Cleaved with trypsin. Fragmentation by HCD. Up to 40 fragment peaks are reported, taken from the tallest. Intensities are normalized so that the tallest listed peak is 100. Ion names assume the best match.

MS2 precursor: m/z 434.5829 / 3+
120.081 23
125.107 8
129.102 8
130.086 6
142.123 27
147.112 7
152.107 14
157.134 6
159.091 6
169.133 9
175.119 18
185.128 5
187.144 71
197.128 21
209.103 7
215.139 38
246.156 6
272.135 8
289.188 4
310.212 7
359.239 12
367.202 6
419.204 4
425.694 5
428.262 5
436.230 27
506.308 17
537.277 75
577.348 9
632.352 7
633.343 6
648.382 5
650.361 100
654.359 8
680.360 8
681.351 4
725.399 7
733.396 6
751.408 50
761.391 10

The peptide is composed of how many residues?
Residues: 12.

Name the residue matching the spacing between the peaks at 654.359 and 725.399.
They sit 71.040 apart, and that matches alanine (A) (residue mass 71.037).

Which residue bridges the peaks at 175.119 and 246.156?
The separation is 71.037, consistent with alanine (A) at residue mass 71.037.

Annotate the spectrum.
175.119 → y1 +R
246.156 → y2 +A
359.239 → y3 +L
506.308 → y4 +F
577.348 → y5 +A
648.382 → y6 +A
428.262 → b4
654.359 → b6 +PE
725.399 → b7 +A
120.081 → F immonium

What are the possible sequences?
* TGRLPEAAFLAR 99%

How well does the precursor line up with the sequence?
Referenced to the computed m/z of 434.5823, the error is +1.3 ppm.